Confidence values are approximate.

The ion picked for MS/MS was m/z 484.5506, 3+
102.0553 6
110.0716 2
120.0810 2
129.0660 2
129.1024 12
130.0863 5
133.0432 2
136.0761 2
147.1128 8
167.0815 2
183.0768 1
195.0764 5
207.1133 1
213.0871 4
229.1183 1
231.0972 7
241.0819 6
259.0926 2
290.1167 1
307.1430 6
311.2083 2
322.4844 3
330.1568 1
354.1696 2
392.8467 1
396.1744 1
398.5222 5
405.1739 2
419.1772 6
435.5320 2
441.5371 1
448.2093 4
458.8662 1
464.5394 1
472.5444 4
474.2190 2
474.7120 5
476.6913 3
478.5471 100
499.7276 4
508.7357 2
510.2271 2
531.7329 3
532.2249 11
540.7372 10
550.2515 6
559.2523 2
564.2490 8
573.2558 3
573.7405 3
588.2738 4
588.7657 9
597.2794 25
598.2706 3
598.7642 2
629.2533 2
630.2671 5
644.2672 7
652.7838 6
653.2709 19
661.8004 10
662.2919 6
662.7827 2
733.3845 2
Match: EELDRGC(cam)REC(cam)K, probability 99%
Mods: carbamidomethylation on C7 and carbamidomethylation on C10
Error: +0.5 ppm
Bonds covered: 7 of 10
From protein: Hsp90 co-chaperone Cdc37 (CDC37, Q16543)
Protein positions: 48-58
Observed mass: 1450.630 Da
Assignments:
102.0553 6 a1+
110.0716 2 n/a
120.0810 2 n/a
129.0660 2 n/a
129.1024 12 y1-H2O+
130.0863 5 y1-NH3+
133.0432 2 immonium C(cam)
136.0761 2 n/a
147.1128 8 y1+
167.0815 2 n/a
183.0768 1 n/a
195.0764 5 n/a
207.1133 1 n/a
213.0871 4 n/a
229.1183 1 internal LD
231.0972 7 a2+
241.0819 6 b2-H2O+
259.0926 2 b2+
290.1167 1 y2-NH3+
307.1430 6 y2+
311.2083 2 n/a
322.4844 3 n/a
330.1568 1 n/a
354.1696 2 b3-H2O+
392.8467 1 n/a
396.1744 1 n/a
398.5222 5 y9+++
405.1739 2 y6++
419.1772 6 n/a
435.5320 2 n/a
441.5371 1 y10+++
448.2093 4 n/a
458.8662 1 n/a
464.5394 1 n/a
472.5444 4 n/a
474.2190 2 y7-H2O++
474.7120 5 y7-NH3++
476.6913 3 n/a
478.5471 100 prec-H2O+++
499.7276 4 b8-H2O++
508.7357 2 b8++
510.2271 2 n/a
531.7329 3 y8-H2O++
532.2249 11 y8-NH3++
540.7372 10 y8++
550.2515 6 n/a
559.2523 2 n/a
564.2490 8 b9-H2O++
573.2558 3 b9++
573.7405 3 n/a
588.2738 4 y9-H2O++
588.7657 9 y9-NH3++
597.2794 25 y9++
598.2706 3 n/a
598.7642 2 n/a
629.2533 2 n/a
630.2671 5 n/a
644.2672 7 b10-H2O++
652.7838 6 n/a
653.2709 19 b10++
661.8004 10 y10++
662.2919 6 n/a
662.7827 2 n/a
733.3845 2 n/a

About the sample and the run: The sample originates from Homo sapiens. Sample details: material: colorectal tissue, microdissected cells (FFPE); clinical group: adenoma. The protease here was trypsin. The fragmentation method was HCD.